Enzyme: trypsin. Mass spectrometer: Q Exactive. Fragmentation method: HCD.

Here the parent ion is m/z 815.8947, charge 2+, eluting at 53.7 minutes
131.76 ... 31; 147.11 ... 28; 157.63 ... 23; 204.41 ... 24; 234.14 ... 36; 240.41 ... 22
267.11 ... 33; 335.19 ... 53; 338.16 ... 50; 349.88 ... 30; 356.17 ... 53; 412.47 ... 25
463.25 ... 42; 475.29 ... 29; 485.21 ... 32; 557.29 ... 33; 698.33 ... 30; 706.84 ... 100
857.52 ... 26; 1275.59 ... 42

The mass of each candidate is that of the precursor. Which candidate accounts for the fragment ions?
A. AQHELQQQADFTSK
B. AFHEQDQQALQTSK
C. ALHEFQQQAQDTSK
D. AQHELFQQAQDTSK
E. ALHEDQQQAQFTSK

Best fit: B
Matched b and y ions: 3 for A, 7 for B, 3 for C, 3 for D and 3 for E.

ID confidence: 99%
Identified fragments:
y1+ 147.11
y2+ 234.14
internal-HE 267.11
y3+ 335.19
b3-H2O+ 338.16
b3+ 356.17
y4+ 463.25
b4+ 485.21
y12-NH3++ 698.33
y12++ 706.84